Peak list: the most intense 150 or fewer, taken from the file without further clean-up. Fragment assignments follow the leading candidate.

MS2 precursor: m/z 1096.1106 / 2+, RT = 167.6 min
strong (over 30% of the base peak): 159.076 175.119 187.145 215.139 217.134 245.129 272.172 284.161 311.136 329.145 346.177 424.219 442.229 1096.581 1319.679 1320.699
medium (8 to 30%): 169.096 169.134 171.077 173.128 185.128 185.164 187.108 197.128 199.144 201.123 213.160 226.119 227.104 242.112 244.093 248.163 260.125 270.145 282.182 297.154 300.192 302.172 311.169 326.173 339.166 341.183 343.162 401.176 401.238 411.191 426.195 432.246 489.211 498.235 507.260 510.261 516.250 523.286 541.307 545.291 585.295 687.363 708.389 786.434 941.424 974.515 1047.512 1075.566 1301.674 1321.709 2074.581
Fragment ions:
m/z 248.163: y2
m/z 687.363: y7
m/z 786.434: y8
m/z 974.515: y10
m/z 1075.566: y11
m/z 1319.679: y13
m/z 159.076: b2
m/z 260.125: b3
m/z 1301.674: y13-H2O
m/z 242.112: b3-H2O
m/z 329.145: b4-H2O
m/z 442.229: b5-H2O
m/z 541.307: b6-H2O
m/z 282.182: internal SIV-H2O
m/z 284.161: internal TSI-H2O
m/z 300.192: internal SIV
m/z 302.172: internal TSI
m/z 346.177: internal PFT
m/z 401.238: internal TSIV
Best match: SATSIVVTLPFTSTVN(-17.03)GATLTK
Confidence in the match: less likely
Next best: -
Measured neutral mass: 2190.207 Da

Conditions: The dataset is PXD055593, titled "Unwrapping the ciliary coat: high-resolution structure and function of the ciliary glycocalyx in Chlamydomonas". The sample was prepared from Chlamydomonas reinhardtii. Experimental condition: strain: M32; genotype: wild type; material: isolated cilia. The peptides result from digestion with trypsin. Peptides were fragmented with HCD and the spectra were recorded on Q Exactive HF.